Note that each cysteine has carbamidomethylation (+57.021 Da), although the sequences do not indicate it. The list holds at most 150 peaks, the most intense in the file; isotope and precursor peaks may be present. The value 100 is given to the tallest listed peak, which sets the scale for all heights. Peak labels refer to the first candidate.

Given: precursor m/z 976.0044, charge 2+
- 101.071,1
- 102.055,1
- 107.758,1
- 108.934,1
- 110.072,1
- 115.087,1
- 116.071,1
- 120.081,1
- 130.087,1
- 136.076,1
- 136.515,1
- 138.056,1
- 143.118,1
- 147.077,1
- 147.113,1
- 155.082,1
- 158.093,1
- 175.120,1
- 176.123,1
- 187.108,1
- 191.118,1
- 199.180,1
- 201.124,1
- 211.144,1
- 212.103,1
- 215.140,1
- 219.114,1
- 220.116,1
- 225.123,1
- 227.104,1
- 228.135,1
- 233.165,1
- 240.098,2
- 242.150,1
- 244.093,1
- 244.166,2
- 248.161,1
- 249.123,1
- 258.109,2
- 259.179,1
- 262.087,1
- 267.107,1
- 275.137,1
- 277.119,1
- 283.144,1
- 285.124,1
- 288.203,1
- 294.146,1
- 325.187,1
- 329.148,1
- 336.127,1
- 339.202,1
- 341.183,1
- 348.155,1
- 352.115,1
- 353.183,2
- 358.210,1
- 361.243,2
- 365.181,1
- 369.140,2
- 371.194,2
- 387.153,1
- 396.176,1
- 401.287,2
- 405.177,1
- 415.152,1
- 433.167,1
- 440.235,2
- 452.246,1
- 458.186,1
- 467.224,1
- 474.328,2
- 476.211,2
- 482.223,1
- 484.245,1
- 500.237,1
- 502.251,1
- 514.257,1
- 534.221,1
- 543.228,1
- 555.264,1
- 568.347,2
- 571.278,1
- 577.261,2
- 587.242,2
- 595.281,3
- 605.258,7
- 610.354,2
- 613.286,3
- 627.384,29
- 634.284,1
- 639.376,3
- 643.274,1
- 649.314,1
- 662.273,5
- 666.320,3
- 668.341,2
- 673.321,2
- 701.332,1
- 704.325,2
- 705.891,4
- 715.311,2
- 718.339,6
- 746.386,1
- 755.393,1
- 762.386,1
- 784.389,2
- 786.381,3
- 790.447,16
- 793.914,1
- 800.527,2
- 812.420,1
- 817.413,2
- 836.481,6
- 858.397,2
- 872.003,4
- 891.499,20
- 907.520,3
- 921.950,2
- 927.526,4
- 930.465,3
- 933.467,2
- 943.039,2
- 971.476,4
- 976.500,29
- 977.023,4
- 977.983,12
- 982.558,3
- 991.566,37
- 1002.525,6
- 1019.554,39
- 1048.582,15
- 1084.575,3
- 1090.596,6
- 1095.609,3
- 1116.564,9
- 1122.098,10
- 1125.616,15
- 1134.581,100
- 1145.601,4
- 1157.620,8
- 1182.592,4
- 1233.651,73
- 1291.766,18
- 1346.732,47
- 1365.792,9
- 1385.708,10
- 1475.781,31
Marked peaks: {"101.071": "Q immonium", "102.055": "E immonium", "120.081": "F immonium", "136.076": "Y immonium", "158.093": "y(1)-NH3", "175.120": "y(1)", "176.123": "y(1) 13C", "191.118": "a(2)", "219.114": "b(2)", "220.116": "b(2) 13C", "227.104": "PE internal", "240.098": "EQ-H2O internal", "244.093": "DQ internal", "249.123": "FE-CO internal", "258.109": "EQ internal", "277.119": "FE internal", "288.203": "y(2)", "348.155": "b(3)", "353.183": "QEL-H2O internal", "369.140": "EQE-H2O internal", "371.194": "QEL internal", "387.153": "EQE internal", "401.287": "y(3)", "405.177": "FEQ internal", "476.211": "b(4)", "500.237": "EQEL internal", "534.221": "FEQE internal", "577.261": "a(5)", "587.242": "b(5)-H2O", "605.258": "b(5)", "610.354": "y(5)-NH3", "627.384": "y(5)", "718.339": "b(6)", "790.447": "y(6)", "793.914": "y(13)-NH3^2", "817.413": "b(7)", "891.499": "y(7)", "1002.525": "y(8)-NH3", "1019.554": "y(8)", "1116.564": "y(9)-H2O", "1134.581": "y(9)", "1233.651": "y(10)", "1346.732": "y(11)", "1475.781": "y(12)"}
Peptide candidates:
- AFEQELVDQTYPEILR, probability 90%
Mods: none
Monoisotopic mass: 1949.9735 Da
Matched intensity: 59%
Backbone bonds with an ion: 13 of 15
From protein: RNA helicase (BN1205_022010, B6KK38)
Position in protein: 472-487
Species: Toxoplasma gondii
Precursor neutral mass: 1949.994 Da
Residues whose order the peaks leave open: A1-F2, P12-E13

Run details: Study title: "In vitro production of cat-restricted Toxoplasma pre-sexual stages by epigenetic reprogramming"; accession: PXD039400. The study covers Homo sapiens and Toxoplasma gondii RH. Conditions of this sample: strain: RH AP2XII-1 mAID / AP2XI-2 mAID; material: infected human foreskin fibroblast cells; genotype: AP2XII-1 and AP2XI-2 conditional double knockdown (auxin-inducible degron); treatment: indole-3-acetic acid (AP2 depletion); time: 48 h; medium: DMEM with 10% fetal bovine serum. For digestion, trypsin was used. The instrument used was Q Exactive HF.